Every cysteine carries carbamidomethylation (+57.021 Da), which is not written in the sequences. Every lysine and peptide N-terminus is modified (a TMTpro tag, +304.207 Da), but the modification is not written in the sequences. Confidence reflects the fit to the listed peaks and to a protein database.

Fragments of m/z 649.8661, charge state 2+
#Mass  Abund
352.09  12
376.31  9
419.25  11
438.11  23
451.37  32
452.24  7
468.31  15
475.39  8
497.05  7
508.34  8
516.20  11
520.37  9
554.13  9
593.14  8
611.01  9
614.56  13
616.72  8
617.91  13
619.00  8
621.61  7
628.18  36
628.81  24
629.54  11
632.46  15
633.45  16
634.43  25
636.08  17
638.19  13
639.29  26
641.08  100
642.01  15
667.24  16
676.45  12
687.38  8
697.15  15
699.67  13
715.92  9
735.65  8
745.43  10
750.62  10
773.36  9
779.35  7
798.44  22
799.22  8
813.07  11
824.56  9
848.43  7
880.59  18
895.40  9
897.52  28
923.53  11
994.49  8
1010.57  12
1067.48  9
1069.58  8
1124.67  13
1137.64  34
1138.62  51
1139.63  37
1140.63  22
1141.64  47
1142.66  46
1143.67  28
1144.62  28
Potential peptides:
1. NTFMVLNR: confident, 99%
Formula: C51[13C]7H96N14[15N]2O15S | Monoisotopic mass: 1297.7137 Da | Error: +3.0 ppm | Intensity explained: 25% | Source protein: Sodium channel protein type 7 subunit alpha (Scn7a, F1LQQ7) | Location: 78-85 | Observed mass: 1297.718 Da | Order not shown by the fragments: none
Fragment assignments: p-H2O^2 641.08; b5 897.52; a3 639.29; b4 798.44; y7 880.59; b3 667.24; y5 632.46; b7 1124.67; b6 1010.57; b1 419.25; b2 520.37; y6 779.35

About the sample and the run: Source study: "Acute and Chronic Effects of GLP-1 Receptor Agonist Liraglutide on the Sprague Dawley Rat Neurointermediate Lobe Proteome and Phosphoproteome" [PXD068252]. Species of origin: Rattus norvegicus. Study of how the GLP-1 receptor agonist liraglutide changes the proteome and phosphoproteome of the rat neurointermediate lobe of the pituitary. Male and female rats received liraglutide or saline vehicle, either once (4 h) or daily for 14 days. Samples were TMT-labelled, pooled and fractionated. Recorded for this sample: material: neurointermediate lobe of pituitary; strain: Sprague Dawley; fraction: 10. The sample was digested using trypsin. Tandem mass spectra were obtained on Orbitrap Fusion Lumos by means of CID fragmentation. Fragment m/z values are accurate only to about 0.5.